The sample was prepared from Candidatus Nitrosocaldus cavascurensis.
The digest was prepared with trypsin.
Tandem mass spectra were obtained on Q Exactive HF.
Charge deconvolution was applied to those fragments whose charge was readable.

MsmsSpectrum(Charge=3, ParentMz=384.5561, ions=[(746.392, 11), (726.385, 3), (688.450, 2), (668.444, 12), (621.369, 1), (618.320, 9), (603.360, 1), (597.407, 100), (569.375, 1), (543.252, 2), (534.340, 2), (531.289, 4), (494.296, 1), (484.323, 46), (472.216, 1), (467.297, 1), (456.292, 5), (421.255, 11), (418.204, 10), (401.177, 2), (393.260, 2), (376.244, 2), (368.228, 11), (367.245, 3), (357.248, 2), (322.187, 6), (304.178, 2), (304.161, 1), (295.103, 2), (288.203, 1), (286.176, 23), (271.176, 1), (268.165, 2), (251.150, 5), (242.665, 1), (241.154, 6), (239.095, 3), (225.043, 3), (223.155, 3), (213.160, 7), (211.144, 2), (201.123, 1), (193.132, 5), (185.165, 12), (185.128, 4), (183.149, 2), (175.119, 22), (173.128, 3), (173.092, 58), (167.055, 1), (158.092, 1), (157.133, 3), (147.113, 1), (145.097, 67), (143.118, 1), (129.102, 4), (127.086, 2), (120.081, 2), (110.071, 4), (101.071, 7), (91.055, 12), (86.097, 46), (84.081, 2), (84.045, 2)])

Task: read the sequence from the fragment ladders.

Charge 3+ and m/z 384.5561 put the neutral mass of the precursor at 1150.646 Da.

y series, read from the C-terminus, beginning at water plus a proton (19.018):
y1 175.119: +156.101 = R
y2 304.161: +129.042 = E
y3 418.204: +114.043 = N
y4 531.289: +113.085 = L/I
y5 618.320: +87.031 = S
MH+ exceeds the last y ion by 533.33, corresponding to an unread stretch

From a start of one proton (1.007), the b ions read from the N-terminal end:
b2 251.150: +250.143 = a gap, perhaps H + L/I
b3 322.187: +71.037 = A
b4 421.255: +99.068 = V
b5 534.340: +113.085 = L/I
b6 621.369: +87.029 = S

Reading, N- to C-terminus: <gap 250.143>AVLSLNER (unresolved stretches are given as masses). L = Leu or Ile.

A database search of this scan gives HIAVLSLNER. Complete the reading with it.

HI weighs 250.143, for the gap of 250.143.
Its calculated mass is 1150.646 Da, and the precursor gives 1150.646.

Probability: 99%
Ions assigned: 86.097 = immonium L/I; 175.119 = y1; 421.255 = b4; 418.204 = y3; 618.320 = y5; 322.187 = b3; 251.150 = b2; 531.289 = y4; 110.071 = immonium H; 223.155 = a2; 534.340 = b5; 84.045 = immonium E-H2O; 393.260 = a4; 401.177 = y3-NH3; 304.178 = b3-H2O; 603.360 = b6-H2O; 621.369 = b6; 304.161 = y2; 158.092 = y1-NH3